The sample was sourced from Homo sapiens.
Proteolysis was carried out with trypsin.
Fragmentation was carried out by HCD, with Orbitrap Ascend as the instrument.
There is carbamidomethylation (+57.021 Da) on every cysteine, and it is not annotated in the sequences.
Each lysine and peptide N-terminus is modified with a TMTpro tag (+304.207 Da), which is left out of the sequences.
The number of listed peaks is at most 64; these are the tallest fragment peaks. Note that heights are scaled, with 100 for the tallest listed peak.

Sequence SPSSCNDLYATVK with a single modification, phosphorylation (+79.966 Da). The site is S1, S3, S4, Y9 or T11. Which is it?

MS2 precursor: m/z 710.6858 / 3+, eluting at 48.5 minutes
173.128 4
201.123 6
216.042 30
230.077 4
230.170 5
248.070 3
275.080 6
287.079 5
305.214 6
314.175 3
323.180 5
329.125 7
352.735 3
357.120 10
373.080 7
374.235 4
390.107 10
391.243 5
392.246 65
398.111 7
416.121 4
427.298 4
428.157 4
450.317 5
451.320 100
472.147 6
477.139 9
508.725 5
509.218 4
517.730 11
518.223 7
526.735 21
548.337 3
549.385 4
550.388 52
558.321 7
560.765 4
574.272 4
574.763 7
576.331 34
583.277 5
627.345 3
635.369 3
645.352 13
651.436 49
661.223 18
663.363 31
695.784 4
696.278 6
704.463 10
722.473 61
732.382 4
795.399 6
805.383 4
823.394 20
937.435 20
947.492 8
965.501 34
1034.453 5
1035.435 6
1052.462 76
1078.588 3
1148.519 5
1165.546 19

The modification sits at Y9, so the peptide is SPSSCNDLY[+79.9663]ATVK. Compatible with y(3) at 651.436 and y(4) at 722.473: Y9. Not compatible: T11. Agreement with b(4) at 663.363, y(5) at 965.501 and b(7) at 1052.462 is found for Y9 but not for S4. Compatible with b(3) at 576.331, y(5) at 965.501 and b(7) at 1052.462: Y9. Not compatible: S3.

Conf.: 0.99
Peak identities:
173.13 → int. TV-28
201.12 → int. TV
216.04 → immonium Y(ph)
230.08 → int. ND
248.07 → int. SC
275.08 → int. CN
305.21 → intact tag
329.13 → int. LY[+79.9663]-28
352.74 → y(4)-18^2+
357.12 → int. LY[+79.9663]
390.11 → int. CND
392.25 → b(1)
398.11 → int. Y[+79.9663]AT-18
416.12 → int. Y[+79.9663]AT
428.16 → int. LY[+79.9663]A
451.32 → y(1)
472.15 → int. DLY[+79.9663]
477.14 → int. SCND
548.34 → a(3)
550.39 → y(2)
558.32 → b(3)-18
576.33 → b(3)
635.37 → a(4)
645.35 → b(4)-18
651.44 → y(3)
661.22 → int. PSSCND
663.36 → b(4)
704.46 → y(4)-18
722.47 → y(4)
795.40 → a(5)
805.38 → b(5)-18
823.39 → b(5)
937.44 → b(6)
947.49 → y(5)-18
965.50 → y(5)
1034.45 → b(7)-18
1035.44 → b(7)-17
1052.46 → b(7)
1078.59 → y(6)
1148.52 → b(8)-17
1165.55 → b(8)